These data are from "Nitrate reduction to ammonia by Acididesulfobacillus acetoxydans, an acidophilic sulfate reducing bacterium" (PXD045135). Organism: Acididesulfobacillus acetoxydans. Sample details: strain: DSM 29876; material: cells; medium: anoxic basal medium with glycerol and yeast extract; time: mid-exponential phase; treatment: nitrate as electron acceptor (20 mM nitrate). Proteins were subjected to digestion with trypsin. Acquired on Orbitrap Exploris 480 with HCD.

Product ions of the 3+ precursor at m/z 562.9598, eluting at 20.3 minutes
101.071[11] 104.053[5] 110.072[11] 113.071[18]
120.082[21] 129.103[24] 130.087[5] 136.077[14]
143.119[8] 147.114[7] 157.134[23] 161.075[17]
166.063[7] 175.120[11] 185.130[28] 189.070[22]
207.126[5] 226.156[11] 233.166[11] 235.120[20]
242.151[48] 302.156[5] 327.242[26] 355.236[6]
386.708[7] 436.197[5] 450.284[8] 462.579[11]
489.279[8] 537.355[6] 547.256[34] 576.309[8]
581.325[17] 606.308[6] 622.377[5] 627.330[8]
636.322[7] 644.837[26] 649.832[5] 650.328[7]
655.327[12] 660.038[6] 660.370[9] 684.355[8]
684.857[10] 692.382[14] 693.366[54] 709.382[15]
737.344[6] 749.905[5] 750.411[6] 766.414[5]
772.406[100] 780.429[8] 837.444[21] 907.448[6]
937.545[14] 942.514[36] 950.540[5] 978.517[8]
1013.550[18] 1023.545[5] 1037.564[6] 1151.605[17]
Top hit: GMLPHNSLGAQMFRK [very strong, 99%]
Modified residues: none
Molecular formula: C73H119N23O19S2
Calculated mass: 1685.8494 Da
Error: +4.8 ppm
Organism: Acididesulfobacillus acetoxydans
Observed mass: 1685.858 Da
Peak labels: 147.114 y1; 450.284 y3; 581.325 y4; 709.382 y5; 780.429 y6; 837.444 y7; 950.540 y8; 1037.564 y9; 1151.605 y10; 576.309 y10²⁺; 644.837 y11²⁺; 693.366 y12²⁺; 462.579 y12³⁺; 749.905 y13²⁺; 189.070 b2; 302.156 b3; 737.344 b7; 907.448 b9; 129.103 y1-H2O; 130.087 y1-NH3; 636.322 y11-NH3²⁺; 684.355 y12-H2O²⁺; 684.857 y12-NH3²⁺; 161.075 a2; 242.151 int. LGA; 436.197 int. PHNS; 101.071 imm(Q); 104.053 imm(M); 110.072 imm(H); 120.082 imm(F); 750.411 y13²⁺ 13C